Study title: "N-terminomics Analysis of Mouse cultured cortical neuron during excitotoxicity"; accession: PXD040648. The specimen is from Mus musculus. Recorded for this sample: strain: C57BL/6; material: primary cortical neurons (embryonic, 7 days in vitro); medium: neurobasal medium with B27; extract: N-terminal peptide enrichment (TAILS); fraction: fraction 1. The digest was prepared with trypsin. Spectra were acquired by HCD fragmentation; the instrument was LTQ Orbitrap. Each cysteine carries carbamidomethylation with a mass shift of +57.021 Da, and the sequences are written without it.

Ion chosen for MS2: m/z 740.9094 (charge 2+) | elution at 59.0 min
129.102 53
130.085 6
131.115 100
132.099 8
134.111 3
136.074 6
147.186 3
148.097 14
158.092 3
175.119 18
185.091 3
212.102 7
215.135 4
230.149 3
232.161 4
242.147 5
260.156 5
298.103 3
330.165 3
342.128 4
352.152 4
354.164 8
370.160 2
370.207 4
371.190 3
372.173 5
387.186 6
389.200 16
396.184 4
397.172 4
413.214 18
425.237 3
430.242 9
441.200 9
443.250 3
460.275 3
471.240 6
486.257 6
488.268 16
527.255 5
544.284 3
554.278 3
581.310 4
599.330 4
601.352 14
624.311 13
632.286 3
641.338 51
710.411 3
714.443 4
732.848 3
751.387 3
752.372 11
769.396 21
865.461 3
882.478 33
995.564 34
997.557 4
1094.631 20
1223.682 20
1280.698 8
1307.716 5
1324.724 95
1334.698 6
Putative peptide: (me2)-QTEVLLQPNPSAR (confidence 0.90)
Calculated monoisotopic mass: 1479.8045 Da
Matched intensity: 59%
From protein: Endophilin-B2 (Sh3glb2, Q8R3V5)
Residues: 59-71
Organism: Mus musculus
Precursor neutral mass: 1479.804 Da
Order taken from the database: P10-A12
Peak identities: 1324.724 = y12, 129.102 = a1, 641.338 = y6, 995.564 = y9, 882.478 = y8, 769.396 = y7, 1223.682 = y11, 1094.631 = y10, 175.119 = y1, 413.214 = y4-NH3, 624.311 = y6-NH3, 752.372 = y7-NH3, 430.242 = y4, 212.102 = internal PN, 486.257 = b4, 387.186 = b3, 527.255 = y5-NH3, 544.284 = y5, 751.387 = y7-H2O, 158.092 = y1-NH3, 230.149 = a2, 330.165 = internal TEV, 185.091 = internal PS, 443.250 = internal TEVL, 865.461 = y8-NH3, 370.160 = b3-NH3